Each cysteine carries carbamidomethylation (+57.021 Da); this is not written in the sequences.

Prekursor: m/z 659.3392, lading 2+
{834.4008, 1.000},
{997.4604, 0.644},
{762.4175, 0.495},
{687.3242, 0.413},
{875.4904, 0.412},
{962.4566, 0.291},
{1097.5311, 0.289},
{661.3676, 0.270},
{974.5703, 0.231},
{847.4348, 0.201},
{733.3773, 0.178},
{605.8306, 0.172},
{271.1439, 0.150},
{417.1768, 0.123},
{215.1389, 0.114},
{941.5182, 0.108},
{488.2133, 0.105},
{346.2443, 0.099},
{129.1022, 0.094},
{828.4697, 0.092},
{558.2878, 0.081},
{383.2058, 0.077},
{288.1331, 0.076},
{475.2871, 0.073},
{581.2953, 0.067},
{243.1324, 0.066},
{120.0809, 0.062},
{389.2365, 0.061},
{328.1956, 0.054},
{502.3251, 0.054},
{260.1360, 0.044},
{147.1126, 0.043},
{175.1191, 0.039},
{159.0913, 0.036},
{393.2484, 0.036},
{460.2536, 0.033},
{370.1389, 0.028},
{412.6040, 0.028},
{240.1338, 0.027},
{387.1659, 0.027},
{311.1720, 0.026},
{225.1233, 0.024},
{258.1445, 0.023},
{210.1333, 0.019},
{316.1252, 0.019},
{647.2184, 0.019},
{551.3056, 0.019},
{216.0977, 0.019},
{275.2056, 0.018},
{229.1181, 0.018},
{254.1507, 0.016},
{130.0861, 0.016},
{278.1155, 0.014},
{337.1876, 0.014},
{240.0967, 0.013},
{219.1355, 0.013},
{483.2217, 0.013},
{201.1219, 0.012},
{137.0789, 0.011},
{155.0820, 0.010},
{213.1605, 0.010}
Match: ELLDNCALLEK, probability 99%
Chemical formula: C56H96N14O20S
Share of listed intensity explained: 17%
Cleavages seen: 7 of 10
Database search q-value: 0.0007
Precursor neutral mass: 1316.664 Da
Residues whose order the peaks leave open: E1-L2, C6-A7, L9-E10
Peak assignments: 147.1126 is y1; 389.2365 is y3; 502.3251 is y4; 733.3773 is y6; 847.4348 is y7; 962.4566 is y8; 243.1324 is b2; 129.1022 is y1-H2O; 130.0861 is y1-NH3; 258.1445 is y2-H2O; 225.1233 is b2-H2O; 215.1389 is a2

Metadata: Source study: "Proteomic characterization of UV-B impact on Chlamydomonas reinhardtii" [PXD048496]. The sample was obtained from Chlamydomonas reinhardtii. Experimental condition: material: cells, membrane-enriched pellet; treatment: control (UV-B blocked); time: 16 h; medium: High Salt Medium. Proteolytic enzyme: trypsin. Acquisition instrument: Q Exactive HF.